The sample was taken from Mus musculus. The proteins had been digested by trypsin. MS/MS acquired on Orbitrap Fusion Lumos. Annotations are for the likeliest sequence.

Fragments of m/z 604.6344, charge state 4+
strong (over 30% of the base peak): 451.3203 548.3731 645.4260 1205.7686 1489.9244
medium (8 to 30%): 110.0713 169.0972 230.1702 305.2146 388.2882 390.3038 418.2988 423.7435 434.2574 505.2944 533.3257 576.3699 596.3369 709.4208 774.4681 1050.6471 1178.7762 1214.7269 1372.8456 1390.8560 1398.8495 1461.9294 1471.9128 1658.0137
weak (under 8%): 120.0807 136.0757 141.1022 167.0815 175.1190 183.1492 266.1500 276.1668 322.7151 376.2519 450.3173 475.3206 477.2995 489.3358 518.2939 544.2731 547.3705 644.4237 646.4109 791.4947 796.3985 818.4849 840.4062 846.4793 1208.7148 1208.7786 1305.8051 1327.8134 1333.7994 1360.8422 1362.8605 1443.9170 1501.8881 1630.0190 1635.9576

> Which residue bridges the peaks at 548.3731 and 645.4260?
Observed difference: 97.0529. Matching residue: proline (P). Residue mass: 97.0528.

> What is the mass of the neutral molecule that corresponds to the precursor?
2414.508 Da = 4 × (m/z − 1.00728).

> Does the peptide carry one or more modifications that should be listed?
Yes. Modification(s): a TMTpro tag on the N-terminus, a TMTpro tag on K5 and a TMTpro tag on K14.

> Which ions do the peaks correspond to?
141.10 int PA-CO | 169.10 int PA | 305.21 intact tag | 390.30 a1+ | 418.30 b1+ | 451.32 y1+ | 533.33 b2+ | 548.37 y2+ | 645.43 y3+ | 646.41 b3+ | 774.47 b4+ | 1362.86 a7+ | 1372.85 b7-H2O+ | 1390.86 b7+ | 1461.93 a8+ | 1471.91 b8-H2O+ | 1489.92 b8+ | 1630.02 a10+ | 1658.01 b10+

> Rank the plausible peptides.
1. [+304.2071]-LDLQK[+304.2071]PSVPAIPPK[+304.2071] | high, 99%